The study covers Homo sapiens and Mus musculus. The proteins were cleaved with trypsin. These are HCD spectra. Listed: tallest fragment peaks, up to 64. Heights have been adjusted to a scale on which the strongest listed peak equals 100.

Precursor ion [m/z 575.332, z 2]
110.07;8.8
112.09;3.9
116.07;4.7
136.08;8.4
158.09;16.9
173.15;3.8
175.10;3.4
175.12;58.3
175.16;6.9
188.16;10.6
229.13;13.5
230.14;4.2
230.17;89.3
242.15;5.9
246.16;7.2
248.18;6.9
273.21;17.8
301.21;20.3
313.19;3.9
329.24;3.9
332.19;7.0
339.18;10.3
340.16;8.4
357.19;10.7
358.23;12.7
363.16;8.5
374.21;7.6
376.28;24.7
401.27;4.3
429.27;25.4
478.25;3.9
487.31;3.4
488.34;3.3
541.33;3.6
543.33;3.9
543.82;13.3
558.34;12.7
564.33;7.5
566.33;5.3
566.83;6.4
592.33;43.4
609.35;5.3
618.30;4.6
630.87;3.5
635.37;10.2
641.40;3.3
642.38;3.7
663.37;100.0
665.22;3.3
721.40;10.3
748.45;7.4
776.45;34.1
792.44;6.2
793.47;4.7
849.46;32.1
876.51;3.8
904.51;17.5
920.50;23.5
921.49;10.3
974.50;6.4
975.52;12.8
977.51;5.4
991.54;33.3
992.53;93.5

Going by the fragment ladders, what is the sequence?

The precursor ion (m/z 575.332, charge 2+) has a neutral mass of 1148.649 Da.

Beginning at water plus a proton (19.018), read the y ions from the C-terminus:
y1 175.12: +156.10 = R
y2 246.16: +71.04 = A
y3 374.21: +128.05 = Q
y ion 721.40: +347.19 = unidentified residues
y ion 792.44: +71.04 = A
y ion 849.46: +57.02 = G
Last y ion to whole peptide (MH+): 300.20 = A with the terminal +229.16

b series read N-terminus first; origin at a proton (1.007):
b1 301.21: +300.20 = A with the terminal +229.16
b2 358.23: +57.02 = G
b3 429.27: +71.04 = A
b4 592.33: +163.06 = Y
b5 663.37: +71.04 = A
b6 776.45: +113.08 = L/I
b7 904.51: +128.06 = Q
From the last b ion up to MH+ less water: 227.14 = tentatively A + R, or L/I + N, or Q + V, order unknown

matched_peptide = [+229.1629]-AGAYAIQAR; calculated_mass = 1148.650 Da. These steps cannot tell L from I.

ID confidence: confident, 99%
Annotation:
175.12 y1+
246.16 y2+
374.21 y3+
721.40 y6+
792.44 y7+
849.46 y8+
301.21 b1+
358.23 b2+
429.27 b3+
592.33 b4+
663.37 b5+
776.45 b6+
904.51 b7+
158.09 y1-NH3+
229.13 y2-NH3+
357.19 y3-NH3+
273.21 a1+
401.27 a3+
564.33 a4+
635.37 a5+
876.51 a7+
566.33 parent-H2O++
242.15 int IQ
313.19 int AIQ
363.16 int GAYA
112.09 immonium R-NH3
136.08 immonium Y
230.17 tag ion
566.83 parent-H2O++ isotope